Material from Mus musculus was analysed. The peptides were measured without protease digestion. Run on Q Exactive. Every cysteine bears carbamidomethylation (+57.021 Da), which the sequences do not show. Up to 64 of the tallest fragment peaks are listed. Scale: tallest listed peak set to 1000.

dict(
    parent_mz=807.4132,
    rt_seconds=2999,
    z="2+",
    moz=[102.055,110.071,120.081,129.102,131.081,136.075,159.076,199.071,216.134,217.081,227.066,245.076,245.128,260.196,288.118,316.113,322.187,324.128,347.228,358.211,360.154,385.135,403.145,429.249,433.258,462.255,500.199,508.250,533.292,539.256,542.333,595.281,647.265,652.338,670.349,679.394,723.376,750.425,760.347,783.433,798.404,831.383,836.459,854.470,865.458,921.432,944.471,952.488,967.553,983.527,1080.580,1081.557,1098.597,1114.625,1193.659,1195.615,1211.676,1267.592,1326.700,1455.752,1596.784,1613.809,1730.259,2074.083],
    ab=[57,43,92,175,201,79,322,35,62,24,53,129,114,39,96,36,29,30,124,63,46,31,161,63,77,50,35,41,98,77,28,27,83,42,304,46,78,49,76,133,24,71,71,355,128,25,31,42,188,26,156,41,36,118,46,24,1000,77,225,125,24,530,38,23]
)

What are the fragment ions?
102.055 = imm. E | 110.071 = imm. H | 120.081 = imm. F | 131.081 = a2 | 159.076 = b2 | 216.134 = SK internal | 217.081 = ED-CO internal | 227.066 = ED-H2O internal | 245.076 = ED internal | 245.128 = PF internal | 260.196 = y2 | 288.118 = b3 | 316.113 = AED internal | 322.187 = AIH internal | 324.128 = HAD internal | 347.228 = y3 | 358.211 = PFI internal | 360.154 = DPF internal | 385.135 = b4-H2O | 403.145 = b4 | 429.249 = PFIA internal | 462.255 = y4 | 500.199 = b5 | 533.292 = y5 | 542.333 = PFIAI internal | 647.265 = b6 | 652.338 = y6-H2O | 670.349 = y6 | 679.394 = PFIAIH internal | 760.347 = b7 | 783.433 = y7 | 798.404 = parent-H2O²⁺ | 831.383 = b8 | 836.459 = y8-H2O | 854.470 = y8 | 944.471 = b9 | 967.553 = y9 | 1114.625 = y10 | 1193.659 = y11-H2O | 1211.676 = y11 | 1267.592 = b12 | 1326.700 = y12 | 1455.752 = y13 | 1613.809 = parent

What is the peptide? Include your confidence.
SAEDPFIAIHADSKL
Estimated confidence: confident, 99%
Lower-ranked matches: none